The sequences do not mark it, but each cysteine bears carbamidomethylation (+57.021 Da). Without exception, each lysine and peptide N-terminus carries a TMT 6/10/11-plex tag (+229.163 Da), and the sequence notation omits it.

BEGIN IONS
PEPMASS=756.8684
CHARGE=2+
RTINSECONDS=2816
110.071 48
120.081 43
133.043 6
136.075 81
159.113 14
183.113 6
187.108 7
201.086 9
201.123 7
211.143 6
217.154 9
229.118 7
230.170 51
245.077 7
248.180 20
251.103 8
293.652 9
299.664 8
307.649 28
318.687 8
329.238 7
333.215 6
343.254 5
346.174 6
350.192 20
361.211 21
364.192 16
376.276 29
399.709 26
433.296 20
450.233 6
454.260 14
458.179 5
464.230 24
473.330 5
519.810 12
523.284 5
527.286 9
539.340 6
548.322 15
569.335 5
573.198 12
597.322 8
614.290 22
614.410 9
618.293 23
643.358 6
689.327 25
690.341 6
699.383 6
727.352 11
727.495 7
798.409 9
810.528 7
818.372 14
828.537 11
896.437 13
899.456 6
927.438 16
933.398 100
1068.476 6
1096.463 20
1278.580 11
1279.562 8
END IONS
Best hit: MPCAEDYLSVV 99%
Theoretical neutral mass: 1511.7203 Da; Precursor error: +1.3 ppm; Explained intensity: 37%; Protein: Albumin (ALB, P02768); Cleavage: one end was not made by the enzyme; Order taken from the database: P2-C3, L8-S9
Ions assigned: b6 933.398; immonium Y 136.075; tag ion 230.170; b4 689.327; b3 618.293; b1 361.211; b7 1096.463; b5 818.372; int. PCAED 573.198; y2 217.154; immonium C(cam) 133.043; a1 333.215

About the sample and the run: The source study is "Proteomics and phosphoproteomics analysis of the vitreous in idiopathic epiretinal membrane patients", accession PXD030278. organism=Homo sapiens. For digestion, trypsin was used. Instrument used: Orbitrap Exploris 480. Fragmentation used: HCD.